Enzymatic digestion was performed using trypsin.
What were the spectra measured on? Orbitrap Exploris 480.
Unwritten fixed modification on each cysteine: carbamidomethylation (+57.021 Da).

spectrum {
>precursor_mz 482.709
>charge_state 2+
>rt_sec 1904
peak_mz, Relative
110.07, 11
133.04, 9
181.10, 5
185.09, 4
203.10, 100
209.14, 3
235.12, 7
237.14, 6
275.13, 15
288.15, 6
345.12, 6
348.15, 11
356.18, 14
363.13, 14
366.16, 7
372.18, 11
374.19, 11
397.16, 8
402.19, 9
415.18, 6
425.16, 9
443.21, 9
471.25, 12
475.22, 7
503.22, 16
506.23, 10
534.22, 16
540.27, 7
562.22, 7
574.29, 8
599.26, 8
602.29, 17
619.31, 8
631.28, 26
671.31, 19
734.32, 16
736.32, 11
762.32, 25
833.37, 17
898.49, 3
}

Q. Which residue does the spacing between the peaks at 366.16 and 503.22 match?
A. Spacing 137.06 -> histidine (H), residue mass 137.06.

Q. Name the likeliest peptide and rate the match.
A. MPHHVCPS, firm, 99%

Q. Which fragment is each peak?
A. y2 at 203.10; y3 at 363.13; y5 at 599.26; y6 at 736.32; y7 at 833.37; b3 at 366.16; b4 at 503.22; b5 at 602.29; b6 at 762.32; y2-H2O at 185.09; y3-H2O at 345.12; b3-H2O at 348.15; a4 at 475.22; a5 at 574.29; a6 at 734.32; internal HV-CO at 209.14; internal PH at 235.12; internal HV at 237.14; internal HH at 275.13; internal PHH at 372.18; internal HHV at 374.19; internal HVC at 397.16; internal PHHV at 471.25; internal HHVC at 534.22; internal PHHVC at 631.28; immonium H at 110.07; immonium C(cam) at 133.04

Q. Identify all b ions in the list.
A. b3, b4, b5 and b6.

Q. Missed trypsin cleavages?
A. Zero.

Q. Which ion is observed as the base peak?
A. Peak m/z 203.10 -> y2: the last 2 residues (PS), charge 1+.

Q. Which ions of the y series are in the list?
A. y2, y3, y5, y6 and y7.